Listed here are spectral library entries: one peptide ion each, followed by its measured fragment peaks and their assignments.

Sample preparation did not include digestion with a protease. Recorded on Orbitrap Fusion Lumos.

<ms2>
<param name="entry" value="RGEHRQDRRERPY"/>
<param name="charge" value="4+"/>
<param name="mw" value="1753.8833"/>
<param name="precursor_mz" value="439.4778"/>
<mz>115.0860 129.1020 226.1540 279.1330 315.1760 343.1710 348.6980 487.2440 546.2670 560.2800 566.2850 636.3260 713.4130 720.3740 781.4120 807.4280 859.4500 876.4760 879.4120 956.4650 1034.5890 1377.6830 1394.7070 1412.7190 1556.7791 1573.7980 1581.7729 1591.8170 1660.7980 1677.8220 1694.8440 1712.8590 1719.8380 1736.8640 1754.8800</mz>
<y>1 10 2 2 3 8 1 1 2 1 1 1 3 2 4 4 6 23 29 3 3 6 23 6 5 16 3 7 5 15 21 12 42 100 42</y>
<annotation>"" "" "" "y(2)" "a(3)" "b(3)" "" "y(7)-H2O++" "y(4)-H2O" "y(8)++" "" "b(5)" "" "y(5)" "" "" "y(6)-NH3" "y(6)" "b(7)" "" "" "" "y(10)-H2O" "y(10)" "b(12)-NH3" "b(12)" "y(12)-NH3" "" "" "" "" "" "" "" "p"</annotation>
</ms2>
Confidence in the match: 0.99